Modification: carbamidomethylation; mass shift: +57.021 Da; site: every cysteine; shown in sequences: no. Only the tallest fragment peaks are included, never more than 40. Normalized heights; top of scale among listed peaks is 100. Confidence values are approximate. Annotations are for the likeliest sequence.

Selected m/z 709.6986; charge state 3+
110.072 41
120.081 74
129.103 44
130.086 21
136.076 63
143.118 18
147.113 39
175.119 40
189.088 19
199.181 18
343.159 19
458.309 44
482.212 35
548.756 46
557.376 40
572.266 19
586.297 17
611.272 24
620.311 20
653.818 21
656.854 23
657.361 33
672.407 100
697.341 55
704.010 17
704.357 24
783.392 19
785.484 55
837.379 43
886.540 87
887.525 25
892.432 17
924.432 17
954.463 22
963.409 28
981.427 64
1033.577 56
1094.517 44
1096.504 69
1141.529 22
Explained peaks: y1+ +R = 175.119, y4+ +GLL = 458.309, y5+ +V = 557.376, y6+ +D = 672.407, y7+ +L = 785.484, y8+ +T = 886.540, y9+ +M(+15.99) = 1033.577, b6+ = 611.272, b8+ +PE = 837.379, b10+ +SG = 981.427, b11+ +L = 1094.517, b10-H2O+ = 963.409, b10-H2O++ = 482.212, precursor-NH3+++ = 704.010, immonium H = 110.072
First choice: VTHGESPESGLM(+15.99)TLDVGLLR - 99%
Mods: oxidation on M12
Error: +2.9 ppm
Explained intensity: 48%
Bond coverage: 10 of 19
Residues whose order the peaks leave open: V1-S6, P7-E8, S9-G10, G17-L19

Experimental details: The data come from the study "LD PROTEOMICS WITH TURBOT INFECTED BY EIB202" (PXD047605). Sample organism: Scophthalmus maximus. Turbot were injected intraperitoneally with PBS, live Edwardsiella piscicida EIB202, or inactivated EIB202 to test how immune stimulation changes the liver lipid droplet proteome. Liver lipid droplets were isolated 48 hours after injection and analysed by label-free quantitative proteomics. Conditions of this sample: material: liver lipid droplets; time: 48 hours post-injection; treatment: PBS injection (control). Protease: trypsin. For these measurements the instrument was Q Exactive HF and fragmentation was done by HCD.